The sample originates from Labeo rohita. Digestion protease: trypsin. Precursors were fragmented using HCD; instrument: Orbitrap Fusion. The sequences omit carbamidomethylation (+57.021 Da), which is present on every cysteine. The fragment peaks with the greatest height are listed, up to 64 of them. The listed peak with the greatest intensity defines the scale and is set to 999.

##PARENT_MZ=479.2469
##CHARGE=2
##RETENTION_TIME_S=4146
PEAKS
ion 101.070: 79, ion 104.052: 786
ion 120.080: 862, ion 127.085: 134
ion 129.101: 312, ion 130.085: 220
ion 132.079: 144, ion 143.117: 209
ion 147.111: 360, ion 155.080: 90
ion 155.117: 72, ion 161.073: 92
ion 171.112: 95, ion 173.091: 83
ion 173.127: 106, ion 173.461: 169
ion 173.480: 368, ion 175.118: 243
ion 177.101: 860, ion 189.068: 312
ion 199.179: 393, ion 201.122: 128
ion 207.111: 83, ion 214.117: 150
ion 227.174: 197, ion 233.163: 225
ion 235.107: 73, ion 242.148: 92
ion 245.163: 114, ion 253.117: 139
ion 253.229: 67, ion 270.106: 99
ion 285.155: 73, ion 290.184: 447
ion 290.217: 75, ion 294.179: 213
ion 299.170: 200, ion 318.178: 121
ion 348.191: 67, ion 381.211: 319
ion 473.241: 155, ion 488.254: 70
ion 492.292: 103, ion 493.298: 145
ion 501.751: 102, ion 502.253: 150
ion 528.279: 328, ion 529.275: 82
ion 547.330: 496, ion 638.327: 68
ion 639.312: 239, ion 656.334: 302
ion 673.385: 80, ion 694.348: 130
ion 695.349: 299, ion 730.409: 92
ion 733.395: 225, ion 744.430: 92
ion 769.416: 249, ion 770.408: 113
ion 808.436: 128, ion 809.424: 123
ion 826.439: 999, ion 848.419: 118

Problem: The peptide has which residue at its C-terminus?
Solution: Lysine (K)

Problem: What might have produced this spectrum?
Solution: MGLQFSFK (confident, 99%)

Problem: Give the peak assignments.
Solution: {"imm Q": 101.07, "imm M": 104.05, "imm F": 120.08, "y1-H2O": 129.10, "y1-NH3": 130.09, "int GL-CO": 143.12, "y1": 147.11, "a2": 161.07, "int GL": 171.11, "b2": 189.07, "int FS-CO": 207.11, "int FS": 235.11, "int LQ": 242.15, "y2": 294.18, "int GLQ": 299.17, "y3": 381.21, "y4": 528.28, "y5-H2O": 638.33, "y5-NH3": 639.31, "y5": 656.33, "y6": 769.42, "y7-H2O": 808.44, "y7": 826.44}

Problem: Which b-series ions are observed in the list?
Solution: b2.

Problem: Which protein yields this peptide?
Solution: Lysosome-associated membrane glyco 2-like isoform X1 (ROHU_032314, A0A498LL15), residues 1 to 8.

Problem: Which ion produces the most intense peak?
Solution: The peak at m/z 826.439 is y7: the last 7 residues (GLQFSFK), charge 1+.

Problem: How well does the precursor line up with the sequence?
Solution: The deviation from the calculated m/z of 479.2468 is +0.3 ppm.